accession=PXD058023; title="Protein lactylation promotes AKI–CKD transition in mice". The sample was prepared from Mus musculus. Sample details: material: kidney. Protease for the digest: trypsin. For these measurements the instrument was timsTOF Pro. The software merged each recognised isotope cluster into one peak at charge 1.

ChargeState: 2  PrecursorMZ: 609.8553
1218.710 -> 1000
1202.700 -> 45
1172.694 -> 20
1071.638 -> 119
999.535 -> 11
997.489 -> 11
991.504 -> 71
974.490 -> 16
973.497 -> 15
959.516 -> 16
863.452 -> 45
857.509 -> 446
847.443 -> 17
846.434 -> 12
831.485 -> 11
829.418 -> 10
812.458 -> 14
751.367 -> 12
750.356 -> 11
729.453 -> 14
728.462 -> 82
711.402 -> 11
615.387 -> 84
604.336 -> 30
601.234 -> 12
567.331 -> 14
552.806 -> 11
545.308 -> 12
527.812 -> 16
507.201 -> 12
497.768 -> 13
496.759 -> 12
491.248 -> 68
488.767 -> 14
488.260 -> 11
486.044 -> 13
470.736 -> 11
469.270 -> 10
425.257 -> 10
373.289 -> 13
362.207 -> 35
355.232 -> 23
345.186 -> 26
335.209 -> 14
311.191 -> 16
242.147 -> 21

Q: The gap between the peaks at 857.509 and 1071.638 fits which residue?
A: The spacing comes out at 214.129. That corresponds to lysine (K) with hydroxyisobutyrylation, residue mass 214.132.

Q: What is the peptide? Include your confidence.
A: FK(+86.04)EIQNLIK, 90%

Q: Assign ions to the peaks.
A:
345.186	b2-NH3
362.207	b2
491.248	b3
527.812	y8-NH3++
604.336	b4
615.387	y5
728.462	y6
829.418	b6-NH3
846.434	b6
857.509	y7
959.516	b7
1071.638	y8
1218.710	precursor

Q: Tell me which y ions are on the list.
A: y5, y6, y7 and y8.

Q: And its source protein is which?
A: Isochorismatase domain-containing protein 1 (Isoc1, Q91V64), residues 277 to 285.

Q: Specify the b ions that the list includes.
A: b2, b3, b4, b6 and b7.

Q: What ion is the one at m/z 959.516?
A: The m/z 959.516 peak is b7, meaning the first 7 residues (FKEIQNL), charge 1+.